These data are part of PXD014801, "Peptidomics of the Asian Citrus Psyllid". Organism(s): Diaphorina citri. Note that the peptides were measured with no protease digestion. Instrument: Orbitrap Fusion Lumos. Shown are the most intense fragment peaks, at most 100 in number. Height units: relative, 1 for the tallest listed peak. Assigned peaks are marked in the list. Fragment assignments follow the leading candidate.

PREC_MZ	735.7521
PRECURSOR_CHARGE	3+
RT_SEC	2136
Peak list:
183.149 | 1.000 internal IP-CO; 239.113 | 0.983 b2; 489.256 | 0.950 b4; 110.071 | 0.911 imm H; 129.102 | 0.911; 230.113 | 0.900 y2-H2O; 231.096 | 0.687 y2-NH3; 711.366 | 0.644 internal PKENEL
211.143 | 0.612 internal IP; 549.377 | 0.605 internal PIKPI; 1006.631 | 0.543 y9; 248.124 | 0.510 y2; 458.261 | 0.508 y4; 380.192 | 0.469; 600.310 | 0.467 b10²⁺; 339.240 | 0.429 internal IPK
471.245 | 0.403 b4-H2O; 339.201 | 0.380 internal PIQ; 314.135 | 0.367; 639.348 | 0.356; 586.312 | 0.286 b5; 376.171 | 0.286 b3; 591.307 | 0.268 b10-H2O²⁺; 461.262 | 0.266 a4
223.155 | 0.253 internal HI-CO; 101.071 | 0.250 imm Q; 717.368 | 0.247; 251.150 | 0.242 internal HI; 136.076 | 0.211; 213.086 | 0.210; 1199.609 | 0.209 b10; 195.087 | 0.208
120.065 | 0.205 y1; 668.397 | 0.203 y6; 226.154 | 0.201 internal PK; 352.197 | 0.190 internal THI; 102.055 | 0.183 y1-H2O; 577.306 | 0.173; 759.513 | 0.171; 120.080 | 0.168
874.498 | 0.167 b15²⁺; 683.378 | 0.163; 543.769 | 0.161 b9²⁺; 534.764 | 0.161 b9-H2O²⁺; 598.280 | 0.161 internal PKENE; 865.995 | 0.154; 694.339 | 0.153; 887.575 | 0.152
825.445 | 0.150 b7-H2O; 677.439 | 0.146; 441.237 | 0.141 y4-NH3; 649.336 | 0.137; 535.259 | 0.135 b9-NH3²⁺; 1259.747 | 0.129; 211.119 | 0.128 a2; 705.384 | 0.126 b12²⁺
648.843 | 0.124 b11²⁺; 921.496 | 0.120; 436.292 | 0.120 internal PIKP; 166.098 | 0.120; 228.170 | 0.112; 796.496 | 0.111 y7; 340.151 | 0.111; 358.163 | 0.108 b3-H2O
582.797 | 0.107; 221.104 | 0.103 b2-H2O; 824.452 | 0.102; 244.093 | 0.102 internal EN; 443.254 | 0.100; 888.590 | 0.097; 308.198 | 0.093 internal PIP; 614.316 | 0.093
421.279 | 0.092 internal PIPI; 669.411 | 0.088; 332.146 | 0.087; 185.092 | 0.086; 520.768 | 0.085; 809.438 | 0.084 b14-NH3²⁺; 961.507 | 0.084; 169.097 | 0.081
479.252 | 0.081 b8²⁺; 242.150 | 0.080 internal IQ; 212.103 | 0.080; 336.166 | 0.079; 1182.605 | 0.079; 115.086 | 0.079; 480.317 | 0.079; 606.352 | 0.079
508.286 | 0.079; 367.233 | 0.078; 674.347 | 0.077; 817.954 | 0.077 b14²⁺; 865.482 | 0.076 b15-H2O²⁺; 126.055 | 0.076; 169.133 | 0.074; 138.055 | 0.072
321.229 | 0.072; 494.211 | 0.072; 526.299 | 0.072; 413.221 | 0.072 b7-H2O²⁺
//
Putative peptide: HTHIPKENELPIKPIPIQT (high)
Modifications: none | Formula: C101H165N27O28 | Precursor error: +1.2 ppm | Explained intensity: 69% | Bonds covered: 14 of 18 | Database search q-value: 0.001 | Protein match: Uncharacterized protein LOC103510411 isoform X1 (LOC103510411, A0A1S4ED84) | Residues: 142-160 | Species: Diaphorina citri